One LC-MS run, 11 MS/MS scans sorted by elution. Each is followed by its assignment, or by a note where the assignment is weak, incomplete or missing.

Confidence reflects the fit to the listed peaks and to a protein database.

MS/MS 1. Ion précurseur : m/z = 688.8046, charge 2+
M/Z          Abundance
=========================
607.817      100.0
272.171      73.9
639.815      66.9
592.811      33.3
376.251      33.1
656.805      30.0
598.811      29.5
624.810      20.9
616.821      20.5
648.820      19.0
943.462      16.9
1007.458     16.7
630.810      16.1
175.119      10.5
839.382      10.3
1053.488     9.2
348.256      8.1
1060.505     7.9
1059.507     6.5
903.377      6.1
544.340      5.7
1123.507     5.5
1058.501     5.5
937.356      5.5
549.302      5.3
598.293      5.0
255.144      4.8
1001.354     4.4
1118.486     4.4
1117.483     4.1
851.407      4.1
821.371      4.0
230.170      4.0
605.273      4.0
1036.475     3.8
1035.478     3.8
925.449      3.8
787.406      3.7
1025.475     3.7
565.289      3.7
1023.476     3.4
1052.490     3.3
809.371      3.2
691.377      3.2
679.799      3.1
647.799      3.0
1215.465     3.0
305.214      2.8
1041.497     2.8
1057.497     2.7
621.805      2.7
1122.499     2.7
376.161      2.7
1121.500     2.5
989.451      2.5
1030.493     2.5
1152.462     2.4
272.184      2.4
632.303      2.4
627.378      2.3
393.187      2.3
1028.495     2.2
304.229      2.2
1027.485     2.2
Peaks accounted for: 175.12 is y_1 +R; 272.17 is y_2 +P; 1001.35 is y_8; 376.25 is b_1 +[TMTpro]-A; 544.34 is b_3 +PA; 691.38 is b_4 +M[Oxidation]; 851.41 is b_5 +C[Carbamidomethyl]; 255.14 is y_2-17; 903.38 is y_8-98; 937.36 is y_8-64; 627.38 is b_4-64; 787.41 is b_5-64; 1007.46 is b_7-98; 348.26 is a_1; 639.82 is precursor-98^2; 656.81 is precursor-64^2; 679.80 is precursor-18^2; 305.21 is cleaved tag
Interpretation: [TMTpro]-APAM[Oxidation]C[Carbamidomethyl]SS[Phospho]PR
Chance of being right: 0.95
Mods: a TMTpro tag on the N-terminus, oxidation on M4, carbamidomethylation on C5 and phosphorylation on S7
Calculated mass: 1375.5950 Da
Cleavages seen: 6 of 8
Protein's organism: Homo sapiens
Measured neutral mass: 1375.595 Da

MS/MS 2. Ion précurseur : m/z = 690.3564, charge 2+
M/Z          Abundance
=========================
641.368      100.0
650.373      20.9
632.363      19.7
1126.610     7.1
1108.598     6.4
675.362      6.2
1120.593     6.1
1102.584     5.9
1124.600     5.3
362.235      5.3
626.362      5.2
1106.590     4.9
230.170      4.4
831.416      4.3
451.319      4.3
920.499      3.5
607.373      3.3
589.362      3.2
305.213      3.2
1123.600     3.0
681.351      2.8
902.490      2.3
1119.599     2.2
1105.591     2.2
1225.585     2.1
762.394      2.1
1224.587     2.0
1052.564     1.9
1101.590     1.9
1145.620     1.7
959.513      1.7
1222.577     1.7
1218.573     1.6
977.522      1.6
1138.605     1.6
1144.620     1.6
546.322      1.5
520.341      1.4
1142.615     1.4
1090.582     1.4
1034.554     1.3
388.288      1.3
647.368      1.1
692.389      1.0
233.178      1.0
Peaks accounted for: 451.32 is y_1 +K[TMTpro]; 362.24 is b_1 +[TMTpro]-G; 546.32 is b_3 +PS; 675.36 is b_4 +E; 762.39 is b_5 +S; 520.34 is y_2-98; 607.37 is y_3-98; 920.50 is y_6-98; 831.42 is b_6-98; 647.37 is a_4; 641.37 is precursor-98^2; 681.35 is precursor-18^2; 305.21 is cleaved tag
Interpretation: [TMTpro]-GPSESS[Phospho]K[TMTpro]
Chance of being right: 0.98
Mods: a TMTpro tag on the N-terminus, phosphorylation on S6 and a TMTpro tag on K7
Calculated mass: 1378.6991 Da
Cleavages seen: 5 of 6
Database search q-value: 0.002
Protein's organism: Homo sapiens
Measured neutral mass: 1378.698 Da

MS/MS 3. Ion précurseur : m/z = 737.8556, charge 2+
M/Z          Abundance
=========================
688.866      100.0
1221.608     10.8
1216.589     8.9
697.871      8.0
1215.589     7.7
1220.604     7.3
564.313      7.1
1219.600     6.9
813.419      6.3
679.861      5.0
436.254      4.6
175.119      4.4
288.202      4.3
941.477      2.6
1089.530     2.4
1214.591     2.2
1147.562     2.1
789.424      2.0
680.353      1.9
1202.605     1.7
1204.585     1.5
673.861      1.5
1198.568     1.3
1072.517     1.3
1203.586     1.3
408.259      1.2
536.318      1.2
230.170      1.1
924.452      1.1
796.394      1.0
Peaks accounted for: 175.12 is y_1 +R; 288.20 is y_2 +L; 436.25 is b_1 +[TMTpro]-M; 564.31 is b_2 +Q; 789.42 is b_4 +PQ; 813.42 is y_8-98; 941.48 is y_9-98; 1089.53 is b_8-98; 1202.61 is b_9-98; 408.26 is a_1; 536.32 is a_2; 688.87 is precursor-98^2
Interpretation: [TMTpro]-MQPQSSGS[Phospho]LR
Chance of being right: 0.40
Close rivals: [TMTpro]-MQPQSS[Phospho]GSLR, 0.30; [TMTpro]-MQPQS[Phospho]SGSLR, 0.25
These differ only in where the modification sits.
Protein's organism: Homo sapiens
Measured neutral mass: 1473.697 Da

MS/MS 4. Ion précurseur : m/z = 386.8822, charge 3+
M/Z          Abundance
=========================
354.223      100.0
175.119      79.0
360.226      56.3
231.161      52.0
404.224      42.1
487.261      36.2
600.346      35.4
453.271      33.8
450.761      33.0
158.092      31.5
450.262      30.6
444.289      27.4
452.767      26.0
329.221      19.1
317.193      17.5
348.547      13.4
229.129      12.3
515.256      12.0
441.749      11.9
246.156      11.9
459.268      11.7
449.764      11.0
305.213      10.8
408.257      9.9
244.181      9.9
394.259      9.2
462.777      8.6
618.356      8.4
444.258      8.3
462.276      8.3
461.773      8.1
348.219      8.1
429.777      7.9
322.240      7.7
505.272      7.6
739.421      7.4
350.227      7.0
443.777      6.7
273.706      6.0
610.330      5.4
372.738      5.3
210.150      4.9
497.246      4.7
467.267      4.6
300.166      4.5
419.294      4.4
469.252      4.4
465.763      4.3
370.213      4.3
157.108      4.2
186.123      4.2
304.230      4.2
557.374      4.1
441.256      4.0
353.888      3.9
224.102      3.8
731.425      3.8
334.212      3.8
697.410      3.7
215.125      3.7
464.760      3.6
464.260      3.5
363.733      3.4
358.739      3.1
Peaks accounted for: 175.12 is y_1 +R; 246.16 is y_2 +A; 317.19 is y_3 +A; 404.22 is y_4 +S; 231.16 is b_1^2 +[TMTpro]-R; 157.11 is y_1-18; 158.09 is y_1-17; 229.13 is y_2-17; 300.17 is y_3-17; 487.26 is y_5-98; 600.35 is y_6-98; 557.37 is b_2-17; 329.22 is b_3-98^2; 372.74 is b_4-98^2; 408.26 is b_5-98^2; 443.78 is b_6-98^2; 354.22 is precursor-98^3; 305.21 is cleaved tag
Interpretation: [TMTpro]-RIT[Phospho]SAAR
Chance of being right: 0.99
Mods: a TMTpro tag on the N-terminus and phosphorylation on T3
Calculated mass: 1157.6243 Da
Cleavages seen: 5 of 6
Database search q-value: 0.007
Protein's organism: Homo sapiens
Measured neutral mass: 1157.625 Da

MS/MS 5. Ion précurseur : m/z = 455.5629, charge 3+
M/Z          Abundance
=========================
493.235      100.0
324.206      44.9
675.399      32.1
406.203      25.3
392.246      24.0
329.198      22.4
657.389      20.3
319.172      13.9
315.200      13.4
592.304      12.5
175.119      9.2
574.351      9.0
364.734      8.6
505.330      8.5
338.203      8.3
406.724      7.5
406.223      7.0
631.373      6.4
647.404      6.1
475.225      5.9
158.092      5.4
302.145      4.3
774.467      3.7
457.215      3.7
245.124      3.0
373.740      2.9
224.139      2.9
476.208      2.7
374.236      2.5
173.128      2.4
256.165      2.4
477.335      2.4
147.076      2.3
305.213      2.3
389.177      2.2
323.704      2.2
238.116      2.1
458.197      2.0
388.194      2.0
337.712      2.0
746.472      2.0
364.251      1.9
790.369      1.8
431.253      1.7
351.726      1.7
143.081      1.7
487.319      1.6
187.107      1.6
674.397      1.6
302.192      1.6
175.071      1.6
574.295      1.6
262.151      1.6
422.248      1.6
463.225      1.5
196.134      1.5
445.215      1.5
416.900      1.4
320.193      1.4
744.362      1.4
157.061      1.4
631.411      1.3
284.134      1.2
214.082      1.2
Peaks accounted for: 175.12 is y_1 +R; 262.15 is y_2 +S; 319.17 is y_3 +G; 406.20 is y_4 +S; 493.24 is y_5 +S; 592.30 is y_6 +V; 392.25 is b_1 +[TMTpro]-S; 505.33 is b_2 +I; 158.09 is y_1-17; 245.12 is y_2-17; 302.15 is y_3-17; 388.19 is y_4-18; 389.18 is y_4-17; 475.23 is y_5-18; 476.21 is y_5-17; 238.12 is y_5-18^2; 574.30 is y_6-18; 487.32 is b_2-18; 574.35 is b_3-98; 675.40 is b_4-98; 774.47 is b_5-98; 364.25 is a_1; 477.34 is a_2; 147.08 is SS-28 internal; 157.06 is SS-18 internal; 175.07 is SS internal; 187.11 is VS internal; 305.21 is cleaved tag
Interpretation: [TMTpro]-SIS[Phospho]TVSSGSR
Chance of being right: 0.85
Close rivals: [TMTpro]-SIST[Phospho]VSSGSR, 0.10
These differ only in where the modification sits.
Mods: a TMTpro tag on the N-terminus and phosphorylation on S3
Calculated mass: 1363.6669 Da
Cleavages seen: 8 of 9
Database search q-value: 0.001
Protein's organism: Homo sapiens
Measured neutral mass: 1363.667 Da

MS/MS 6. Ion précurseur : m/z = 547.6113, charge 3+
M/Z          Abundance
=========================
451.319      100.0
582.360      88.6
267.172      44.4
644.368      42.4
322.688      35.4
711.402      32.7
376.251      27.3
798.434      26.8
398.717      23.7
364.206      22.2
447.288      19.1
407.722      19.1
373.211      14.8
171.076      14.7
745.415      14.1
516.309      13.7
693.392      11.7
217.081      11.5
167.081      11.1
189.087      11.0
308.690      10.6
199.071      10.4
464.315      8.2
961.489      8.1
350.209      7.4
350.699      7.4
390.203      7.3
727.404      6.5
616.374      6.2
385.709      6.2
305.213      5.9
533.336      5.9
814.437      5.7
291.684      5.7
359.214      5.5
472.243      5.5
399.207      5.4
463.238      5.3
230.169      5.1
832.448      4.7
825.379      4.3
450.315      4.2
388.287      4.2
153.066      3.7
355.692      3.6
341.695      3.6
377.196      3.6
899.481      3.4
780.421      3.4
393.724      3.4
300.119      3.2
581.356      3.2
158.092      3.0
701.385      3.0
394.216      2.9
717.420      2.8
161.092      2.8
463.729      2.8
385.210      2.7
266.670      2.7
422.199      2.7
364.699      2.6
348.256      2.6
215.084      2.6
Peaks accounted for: 451.32 is y_1 +K[TMTpro]; 582.36 is y_2 +M; 291.68 is y_2^2; 711.40 is y_3 +E; 798.43 is y_4 +S; 899.48 is y_5 +T; 376.25 is b_1 +[TMTpro]-A; 447.29 is b_2 +A; 693.39 is y_3-18; 780.42 is y_4-18; 516.31 is b_3-98; 644.37 is b_4-98; 745.42 is b_5-98; 825.38 is b_5-18; 832.45 is b_6-98; 961.49 is b_7-98; 348.26 is a_1; 161.09 is TS-28 internal; 171.08 is TS-18 internal; 189.09 is TS internal; 199.07 is SE-18 internal; 217.08 is SE internal; 305.21 is cleaved tag
Interpretation: [TMTpro]-AAS[Phospho]QTSEMK[TMTpro]
Chance of being right: 0.99
Mods: a TMTpro tag on the N-terminus, phosphorylation on S3 and a TMTpro tag on K9
Calculated mass: 1639.8138 Da
Cleavages seen: 7 of 8
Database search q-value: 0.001
Measured neutral mass: 1639.812 Da

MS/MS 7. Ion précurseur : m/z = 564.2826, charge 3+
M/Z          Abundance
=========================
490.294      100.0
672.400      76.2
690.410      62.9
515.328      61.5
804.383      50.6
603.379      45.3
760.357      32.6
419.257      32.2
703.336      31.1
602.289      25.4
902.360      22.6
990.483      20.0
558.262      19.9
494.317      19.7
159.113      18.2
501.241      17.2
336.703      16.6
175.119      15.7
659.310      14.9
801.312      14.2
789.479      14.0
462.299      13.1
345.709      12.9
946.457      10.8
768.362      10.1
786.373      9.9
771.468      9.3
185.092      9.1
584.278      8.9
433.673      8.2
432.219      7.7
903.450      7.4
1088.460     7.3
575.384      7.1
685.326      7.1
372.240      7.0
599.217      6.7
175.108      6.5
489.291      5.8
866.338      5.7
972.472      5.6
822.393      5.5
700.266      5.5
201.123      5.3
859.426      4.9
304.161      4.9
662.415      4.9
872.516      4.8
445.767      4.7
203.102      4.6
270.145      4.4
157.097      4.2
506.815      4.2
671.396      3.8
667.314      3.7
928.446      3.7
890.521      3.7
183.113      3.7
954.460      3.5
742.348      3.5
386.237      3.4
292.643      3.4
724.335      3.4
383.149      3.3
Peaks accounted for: 175.12 is y_1 +R; 304.16 is y_2 +E; 432.22 is y_3 +Q; 599.22 is y_4 +S[Phospho]; 700.27 is y_5 +T; 801.31 is y_6 +T; 902.36 is y_7 +T; 1088.46 is y_9 +SV; 419.26 is b_1 +[TMTpro]-N; 490.29 is b_2 +A; 603.38 is b_3 +L; 690.41 is b_4 +S; 789.48 is b_5 +V; 890.52 is b_6 +T; 501.24 is y_4-98; 602.29 is y_5-98; 703.34 is y_6-98; 804.38 is y_7-98; 903.45 is y_8-98; 990.48 is y_9-98; 672.40 is b_4-18; 771.47 is b_5-18; 872.52 is b_6-18; 462.30 is a_2; 575.38 is a_3; 662.42 is a_4; 175.11 is TT-28 internal; 183.11 is LS-18 internal; 185.09 is TT-18 internal; 201.12 is LS internal; 203.10 is TT internal
Interpretation: [TMTpro]-NALSVTTTS[Phospho]QER
Chance of being right: 0.98
Mods: a TMTpro tag on the N-terminus and phosphorylation on S9
Calculated mass: 1689.8259 Da
Cleavages seen: 11 of 11
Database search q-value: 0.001
Protein's organism: Homo sapiens
Measured neutral mass: 1689.826 Da

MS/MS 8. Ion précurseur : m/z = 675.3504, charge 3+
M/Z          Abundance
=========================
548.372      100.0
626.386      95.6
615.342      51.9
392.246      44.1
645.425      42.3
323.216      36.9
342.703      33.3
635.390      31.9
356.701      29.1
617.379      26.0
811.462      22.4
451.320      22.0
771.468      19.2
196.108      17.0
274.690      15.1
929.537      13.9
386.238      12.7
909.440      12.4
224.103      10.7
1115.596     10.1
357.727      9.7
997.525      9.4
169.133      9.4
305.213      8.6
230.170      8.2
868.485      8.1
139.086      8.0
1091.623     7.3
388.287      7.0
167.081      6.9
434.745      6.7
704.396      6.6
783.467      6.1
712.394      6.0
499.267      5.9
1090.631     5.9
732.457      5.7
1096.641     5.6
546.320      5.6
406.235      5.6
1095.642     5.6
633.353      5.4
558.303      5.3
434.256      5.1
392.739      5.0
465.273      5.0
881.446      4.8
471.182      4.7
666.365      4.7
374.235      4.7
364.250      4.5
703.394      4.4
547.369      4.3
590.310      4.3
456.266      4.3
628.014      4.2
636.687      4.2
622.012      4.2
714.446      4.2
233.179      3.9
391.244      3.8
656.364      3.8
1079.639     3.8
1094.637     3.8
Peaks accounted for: 451.32 is y_1 +K[TMTpro]; 548.37 is y_2 +P; 274.69 is y_2^2; 645.43 is y_3 +P; 323.22 is y_3^2; 712.39 is b_3 +[TMTpro]-LT[Phospho]L; 714.45 is y_4-98; 357.73 is y_4-98^2; 771.47 is y_5-98; 386.24 is y_5-98^2; 909.44 is y_6-17; 305.21 is cleaved tag
Interpretation: [TMTpro]-LT[Phospho]LTAVDGGS[Phospho]PPK[TMTpro]
Chance of being right: 0.50
Close rivals: [TMTpro]-LTLT[Phospho]AVDGGS[Phospho]PPK[TMTpro], 0.25; [TMTpro]-LT[Phospho]ITAVDGGS[Phospho]PPK[TMTpro], 0.10; [TMTpro]-LT[Phospho]LT[Phospho]AVDGGSPPK[TMTpro], 0.10
Measured neutral mass: 2023.029 Da

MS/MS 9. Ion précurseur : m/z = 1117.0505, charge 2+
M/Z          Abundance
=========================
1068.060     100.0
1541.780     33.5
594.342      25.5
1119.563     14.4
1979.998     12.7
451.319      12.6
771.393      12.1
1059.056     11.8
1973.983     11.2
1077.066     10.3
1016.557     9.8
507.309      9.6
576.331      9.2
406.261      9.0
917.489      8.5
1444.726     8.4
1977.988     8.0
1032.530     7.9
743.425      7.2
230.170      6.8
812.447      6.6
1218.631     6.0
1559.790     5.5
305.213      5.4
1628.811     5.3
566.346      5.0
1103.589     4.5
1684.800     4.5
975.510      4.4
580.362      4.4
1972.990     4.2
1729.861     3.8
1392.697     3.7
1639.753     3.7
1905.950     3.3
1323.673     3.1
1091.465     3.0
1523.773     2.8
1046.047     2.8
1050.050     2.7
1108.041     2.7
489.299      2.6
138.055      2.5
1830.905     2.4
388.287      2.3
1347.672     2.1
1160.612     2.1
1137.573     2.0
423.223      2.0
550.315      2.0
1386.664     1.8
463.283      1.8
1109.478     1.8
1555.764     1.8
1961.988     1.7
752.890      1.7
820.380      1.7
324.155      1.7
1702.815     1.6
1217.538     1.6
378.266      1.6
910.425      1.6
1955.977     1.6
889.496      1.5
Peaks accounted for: 451.32 is y_1 +K[TMTpro]; 580.36 is y_2 +E; 743.43 is y_3 +Y; 910.43 is y_4 +S[Phospho]; 1217.54 is y_7 +SGY; 1639.75 is y_11; 820.38 is y_11^2; 406.26 is b_1 +[TMTpro]-T; 507.31 is b_2 +T; 594.34 is b_3 +S; 917.49 is b_6 +PPE; 1016.56 is b_7 +V; 1103.59 is b_8 +S; 1160.61 is b_9 +G; 1323.67 is b_10 +Y; 812.45 is y_4-98; 975.51 is y_5-98; 1032.53 is y_6-98; 1119.56 is y_7-98; 1218.63 is y_8-98; 1347.67 is y_9-98; 1444.73 is y_10-98; 1541.78 is y_11-98; 771.39 is y_11-98^2; 1628.81 is y_12-98; 1729.86 is y_13-98; 489.30 is b_2-18; 576.33 is b_3-18; 1392.70 is b_11-98; 1555.76 is b_12-98; 1684.80 is b_13-98; 378.27 is a_1; 566.35 is a_3; 889.50 is a_6; 1068.06 is precursor-98^2; 1108.04 is precursor-18^2; 324.16 is PPE internal; 423.22 is PPEV internal; 305.21 is cleaved tag
Interpretation: [TMTpro]-TTSPPEVSGYS[Phospho]YEK[TMTpro]
Chance of being right: 0.99
Mods: a TMTpro tag on the N-terminus, phosphorylation on S11 and a TMTpro tag on K14
Calculated mass: 2232.0848 Da
Cleavages seen: 11 of 13
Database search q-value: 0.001
Protein's organism: Homo sapiens
Measured neutral mass: 2232.086 Da

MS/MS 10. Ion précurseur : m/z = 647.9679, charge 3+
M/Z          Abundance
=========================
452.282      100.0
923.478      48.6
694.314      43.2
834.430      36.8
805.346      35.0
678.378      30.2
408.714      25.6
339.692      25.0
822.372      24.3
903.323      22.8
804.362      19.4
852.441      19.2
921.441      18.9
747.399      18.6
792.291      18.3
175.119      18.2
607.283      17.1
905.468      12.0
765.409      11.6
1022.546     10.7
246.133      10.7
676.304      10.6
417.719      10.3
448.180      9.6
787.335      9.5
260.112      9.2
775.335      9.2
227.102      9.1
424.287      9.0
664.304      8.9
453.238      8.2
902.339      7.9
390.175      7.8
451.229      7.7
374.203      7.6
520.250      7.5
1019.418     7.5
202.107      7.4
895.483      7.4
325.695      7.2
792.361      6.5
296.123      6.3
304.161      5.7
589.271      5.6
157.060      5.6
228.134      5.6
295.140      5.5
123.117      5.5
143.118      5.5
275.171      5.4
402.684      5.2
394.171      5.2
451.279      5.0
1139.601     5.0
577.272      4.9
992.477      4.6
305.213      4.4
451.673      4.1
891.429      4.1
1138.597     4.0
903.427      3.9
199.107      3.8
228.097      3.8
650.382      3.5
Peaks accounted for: 175.12 is y_1 +R; 304.16 is y_2 +E; 451.23 is y_3 +F; 792.29 is y_6 +SSS[Phospho]; 1019.42 is y_8 +VQ; 452.28 is b_1 +[TMTpro]-F; 678.38 is b_3 +PE; 765.41 is b_4 +S; 852.44 is b_5 +S; 923.48 is b_6 +A; 1022.55 is b_7 +V; 520.25 is y_4-98; 607.28 is y_5-98; 694.31 is y_6-98; 822.37 is y_7-98; 902.34 is y_7-18; 903.32 is y_7-17; 451.67 is y_7-18^2; 921.44 is y_8-98; 992.48 is y_9-98; 747.40 is b_4-18; 834.43 is b_5-18; 905.47 is b_6-18; 424.29 is a_1; 650.38 is a_3; 895.48 is a_6; 199.11 is PE-28 internal; 227.10 is PE internal; 228.13 is VQ internal; 305.21 is cleaved tag
Interpretation: [TMTpro]-FPESSAVQSSS[Phospho]FER
Chance of being right: 0.90
Close rivals: [TMTpro]-FPESSAVQSS[Phospho]SFER, 0.05
These differ only in where the modification sits.
Mods: a TMTpro tag on the N-terminus and phosphorylation on S11
Calculated mass: 1940.8842 Da
Cleavages seen: 10 of 13
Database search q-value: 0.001
Protein's organism: Homo sapiens
Measured neutral mass: 1940.882 Da

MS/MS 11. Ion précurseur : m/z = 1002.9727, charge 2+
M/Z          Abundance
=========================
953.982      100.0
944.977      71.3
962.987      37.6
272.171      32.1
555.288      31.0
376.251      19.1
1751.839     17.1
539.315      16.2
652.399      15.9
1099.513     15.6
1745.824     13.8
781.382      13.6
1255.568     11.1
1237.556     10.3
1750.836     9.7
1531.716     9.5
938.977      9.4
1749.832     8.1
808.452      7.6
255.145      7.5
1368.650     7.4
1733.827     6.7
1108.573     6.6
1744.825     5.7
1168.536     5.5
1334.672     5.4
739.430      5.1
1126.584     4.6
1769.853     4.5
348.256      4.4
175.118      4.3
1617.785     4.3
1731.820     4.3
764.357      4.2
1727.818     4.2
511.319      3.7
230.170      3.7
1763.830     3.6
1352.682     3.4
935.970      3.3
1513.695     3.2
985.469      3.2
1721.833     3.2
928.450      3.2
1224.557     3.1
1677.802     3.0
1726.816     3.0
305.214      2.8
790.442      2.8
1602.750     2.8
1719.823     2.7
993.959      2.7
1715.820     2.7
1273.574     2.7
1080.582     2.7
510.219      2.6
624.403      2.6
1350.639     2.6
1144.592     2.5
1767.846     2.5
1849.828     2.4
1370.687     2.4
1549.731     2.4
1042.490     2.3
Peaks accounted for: 175.12 is y_1 +R; 272.17 is y_2 +P; 555.29 is y_5 +GPE; 781.38 is y_7 +PE; 928.45 is y_8 +F; 985.47 is y_9 +G; 1042.49 is y_10 +G; 1099.51 is y_11 +G; 376.25 is b_1 +[TMTpro]-A; 539.32 is b_2 +Y; 652.40 is b_3 +L; 739.43 is b_4 +S; 1224.56 is b_9; 255.15 is y_2-17; 764.36 is y_7-17; 1168.54 is y_12-98; 1255.57 is y_13-98; 1368.65 is y_14-98; 1531.72 is y_15-98; 808.45 is b_5-98; 1126.58 is b_9-98; 1352.68 is b_11-98; 348.26 is a_1; 511.32 is a_2; 624.40 is a_3; 953.98 is precursor-98^2; 993.96 is precursor-18^2; 510.22 is PEGPE internal; 305.21 is cleaved tag
Interpretation: [TMTpro]-AYLSS[Phospho]GGGFPEGPEPR
Chance of being right: 0.99
Mods: a TMTpro tag on the N-terminus and phosphorylation on S5
Calculated mass: 2003.9315 Da
Cleavages seen: 12 of 15
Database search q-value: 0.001
Protein's organism: Homo sapiens
Measured neutral mass: 2003.931 Da

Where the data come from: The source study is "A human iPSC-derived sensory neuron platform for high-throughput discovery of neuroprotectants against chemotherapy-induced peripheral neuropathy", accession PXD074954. The sample was taken from Homo sapiens. Protease used: trypsin. MS2 spectra: HCD, acquired on Orbitrap Ascend.